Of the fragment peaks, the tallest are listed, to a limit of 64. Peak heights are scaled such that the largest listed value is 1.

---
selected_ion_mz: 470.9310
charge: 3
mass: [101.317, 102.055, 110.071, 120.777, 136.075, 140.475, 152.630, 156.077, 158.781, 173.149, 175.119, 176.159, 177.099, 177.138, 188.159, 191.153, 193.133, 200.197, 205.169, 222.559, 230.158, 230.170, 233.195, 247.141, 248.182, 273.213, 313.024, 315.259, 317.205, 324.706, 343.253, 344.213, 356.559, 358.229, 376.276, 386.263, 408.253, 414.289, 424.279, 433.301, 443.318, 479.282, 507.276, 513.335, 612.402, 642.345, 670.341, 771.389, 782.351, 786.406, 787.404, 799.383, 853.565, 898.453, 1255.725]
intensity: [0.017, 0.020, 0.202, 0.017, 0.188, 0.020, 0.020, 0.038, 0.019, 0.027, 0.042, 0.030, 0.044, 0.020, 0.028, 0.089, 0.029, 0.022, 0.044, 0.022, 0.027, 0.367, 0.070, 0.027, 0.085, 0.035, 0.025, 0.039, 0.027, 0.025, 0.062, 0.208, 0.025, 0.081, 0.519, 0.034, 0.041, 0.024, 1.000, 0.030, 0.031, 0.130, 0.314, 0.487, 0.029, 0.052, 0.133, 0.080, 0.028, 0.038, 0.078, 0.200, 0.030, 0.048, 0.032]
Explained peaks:
376.28  y1 +K[TMT6plex]
513.34  y2 +H
612.40  y3 +V
344.21  b1 +[TMT6plex]-N
507.28  b2 +Y
670.34  b3 +Y
799.38  b4 +E
898.45  b5 +V
782.35  b4-17
479.28  a2
642.35  a3
771.39  a4
102.06  imm(E)
110.07  imm(H)
136.08  imm(Y)
230.17  cleaved tag
Interpretation: [TMT6plex]-NYYEVHK[TMT6plex] - almost certain, 99%
Error: +0.2 ppm; Bond coverage: 6 of 6; Organism: Canis lupus; Observed mass: 1409.771 Da

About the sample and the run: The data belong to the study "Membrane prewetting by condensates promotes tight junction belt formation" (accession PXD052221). The analysed material came from Canis lupus familiaris. Sample details: strain: MDCK-II. The proteins had been digested by trypsin. Instrument = Orbitrap Fusion Lumos.